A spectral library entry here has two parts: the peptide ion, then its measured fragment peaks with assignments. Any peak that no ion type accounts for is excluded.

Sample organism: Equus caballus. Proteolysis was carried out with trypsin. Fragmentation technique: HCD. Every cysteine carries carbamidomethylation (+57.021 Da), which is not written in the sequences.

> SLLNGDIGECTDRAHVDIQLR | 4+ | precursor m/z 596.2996
mass_to_charge = 171.113, intensity = 71, label = int(IG) / mass_to_charge = 172.072, intensity = 143, label = int(NG) / mass_to_charge = 173.128, intensity = 1000, label = a2 / mass_to_charge = 175.119, intensity = 203, label = y1 / mass_to_charge = 183.113, intensity = 89, label = b2-H2O
mass_to_charge = 200.140, intensity = 55, label = int(LN-CO) / mass_to_charge = 201.123, intensity = 344, label = b2 / mass_to_charge = 228.134, intensity = 87, label = int(LN) / mass_to_charge = 287.098, intensity = 109, label = int(NGD) / mass_to_charge = 529.345, intensity = 265, label = y4
mass_to_charge = 554.323, intensity = 159, label = y9^2 / mass_to_charge = 557.274, intensity = 48, label = y14^3 / mass_to_charge = 611.842, intensity = 40, label = y10^2 / mass_to_charge = 644.372, intensity = 91, label = y5 / mass_to_charge = 742.378, intensity = 134, label = y12^2
mass_to_charge = 743.450, intensity = 117, label = y6 / mass_to_charge = 806.900, intensity = 79, label = y13^2 / mass_to_charge = 807.397, intensity = 86, label = y13^2+i / mass_to_charge = 835.406, intensity = 636, label = y14^2 / mass_to_charge = 880.499, intensity = 44, label = y7
mass_to_charge = 891.946, intensity = 208, label = y15^2 / mass_to_charge = 949.470, intensity = 75, label = y16^2 / mass_to_charge = 951.537, intensity = 47, label = y8 / mass_to_charge = 977.966, intensity = 144, label = y17^2 / mass_to_charge = 1034.992, intensity = 82, label = y18^2
Chance of being right: 99%

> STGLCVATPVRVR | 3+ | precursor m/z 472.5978
mass_to_charge = 161.092, intensity = 341, label = a2 / mass_to_charge = 171.077, intensity = 266, label = b2-H2O / mass_to_charge = 175.119, intensity = 356, label = y1 / mass_to_charge = 189.088, intensity = 194, label = b2 / mass_to_charge = 228.098, intensity = 375, label = b3-H2O
mass_to_charge = 331.143, intensity = 164, label = int(GLC) / mass_to_charge = 399.752, intensity = 233, label = y7^2 / mass_to_charge = 449.282, intensity = 541, label = y8^2 / mass_to_charge = 529.295, intensity = 1000, label = y9^2 / mass_to_charge = 585.846, intensity = 269, label = y10^2
mass_to_charge = 609.382, intensity = 192, label = y5-NH3 / mass_to_charge = 614.356, intensity = 899, label = y11^2 / mass_to_charge = 618.295, intensity = 344, label = b6 / mass_to_charge = 626.405, intensity = 160, label = y5 / mass_to_charge = 781.467, intensity = 342, label = y7-NH3
mass_to_charge = 798.505, intensity = 180, label = y7
Chance of being right: 99%

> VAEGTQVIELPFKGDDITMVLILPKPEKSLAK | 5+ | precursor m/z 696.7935
mass_to_charge = 243.134, intensity = 146, label = int(IE) / mass_to_charge = 245.128, intensity = 92, label = int(PF) / mass_to_charge = 269.125, intensity = 93, label = int(GTQ-H2O) / mass_to_charge = 287.137, intensity = 85, label = int(GTQ) / mass_to_charge = 300.154, intensity = 73, label = b3
mass_to_charge = 326.243, intensity = 76, label = int(VLI) / mass_to_charge = 344.201, intensity = 83, label = int(MVL) / mass_to_charge = 355.198, intensity = 129, label = int(KPE) / mass_to_charge = 373.222, intensity = 104, label = int(PFK) / mass_to_charge = 418.264, intensity = 96, label = y4
mass_to_charge = 440.215, intensity = 73, label = b5-H2O / mass_to_charge = 450.784, intensity = 104, label = y8^2 / mass_to_charge = 499.304, intensity = 412, label = y9^2 / mass_to_charge = 555.847, intensity = 311, label = y10^2 / mass_to_charge = 568.274, intensity = 148, label = b6-H2O
mass_to_charge = 586.280, intensity = 242, label = b6 / mass_to_charge = 612.393, intensity = 205, label = y11^2 / mass_to_charge = 626.347, intensity = 117, label = int(PEKSLA) / mass_to_charge = 660.299, intensity = 192, label = int(PFKGDD) / mass_to_charge = 667.347, intensity = 120, label = b7-H2O
mass_to_charge = 668.935, intensity = 279, label = y12^2 / mass_to_charge = 685.346, intensity = 250, label = b7 / mass_to_charge = 718.469, intensity = 177, label = y13^2 / mass_to_charge = 718.968, intensity = 230, label = y13^2+i / mass_to_charge = 754.437, intensity = 79, label = y7-H2O
mass_to_charge = 772.456, intensity = 679, label = y7 / mass_to_charge = 798.444, intensity = 80, label = b8 / mass_to_charge = 814.131, intensity = 136, label = y22^3 / mass_to_charge = 834.505, intensity = 88, label = y15^2 / mass_to_charge = 927.478, intensity = 113, label = b9
mass_to_charge = 979.606, intensity = 74, label = y9-H2O / mass_to_charge = 997.605, intensity = 1000, label = y9 / mass_to_charge = 1034.609, intensity = 283, label = y19^2 / mass_to_charge = 1040.565, intensity = 76, label = b10 / mass_to_charge = 1110.685, intensity = 246, label = y10
mass_to_charge = 1223.775, intensity = 102, label = y11 / mass_to_charge = 1336.840, intensity = 82, label = y12
Chance of being right: 99%